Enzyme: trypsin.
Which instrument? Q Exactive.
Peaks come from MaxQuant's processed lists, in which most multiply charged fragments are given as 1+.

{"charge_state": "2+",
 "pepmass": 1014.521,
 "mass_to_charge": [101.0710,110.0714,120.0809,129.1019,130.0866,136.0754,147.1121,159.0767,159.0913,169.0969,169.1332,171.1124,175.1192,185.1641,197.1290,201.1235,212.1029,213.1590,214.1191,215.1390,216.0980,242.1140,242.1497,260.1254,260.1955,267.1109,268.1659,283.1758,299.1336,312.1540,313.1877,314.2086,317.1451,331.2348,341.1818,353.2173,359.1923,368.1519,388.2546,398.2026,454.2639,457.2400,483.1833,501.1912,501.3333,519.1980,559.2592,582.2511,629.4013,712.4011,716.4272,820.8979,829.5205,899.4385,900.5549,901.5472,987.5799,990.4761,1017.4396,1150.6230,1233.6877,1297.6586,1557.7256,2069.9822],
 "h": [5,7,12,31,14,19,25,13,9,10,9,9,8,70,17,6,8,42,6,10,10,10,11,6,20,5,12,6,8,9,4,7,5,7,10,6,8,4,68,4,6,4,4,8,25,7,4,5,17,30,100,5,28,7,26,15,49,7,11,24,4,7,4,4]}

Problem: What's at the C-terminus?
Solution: Lysine (K)

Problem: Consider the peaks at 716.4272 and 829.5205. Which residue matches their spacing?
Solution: The observed gap, 113.0933, agrees with the residue mass of leucine or isoleucine (L/I), 113.0841.

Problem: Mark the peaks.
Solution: {"147.1121": "y1 +K", "260.1955": "y2 +L", "331.2348": "y3 +A", "388.2546": "y4 +G", "501.3333": "y5 +I", "629.4013": "y7 +GA", "716.4272": "y8 +S", "829.5205": "y9 +I", "900.5549": "y10 +A", "987.5799": "y11 +S", "1297.6586": "y13 +M(ox)Y", "213.1590": "b2 +VI", "314.2086": "b3 +T", "129.1019": "y1-H2O", "130.0866": "y1-NH3", "1233.6877": "y13-CH4SO", "820.8979": "y17-NH3^2+", "899.4385": "y19-H2O^2+", "353.2173": "b4-H2O", "454.2639": "b5-H2O", "185.1641": "a2", "159.0767": "int TG", "171.1124": "int IG", "197.1290": "int IT-H2O", "201.1235": "int IS", "215.1390": "int IT", "216.0980": "int GTG", "242.1140": "int TGT-H2O", "242.1497": "int GAI", "260.1254": "int TGT", "313.1877": "int AIGA", "317.1451": "int TGTG", "359.1923": "int SAIS", "136.0754": "imm(Y)"}

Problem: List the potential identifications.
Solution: VITGTGSDM(ox)YSAISGAIGALK
How sure: very strong, 99%
Alternative assignments: -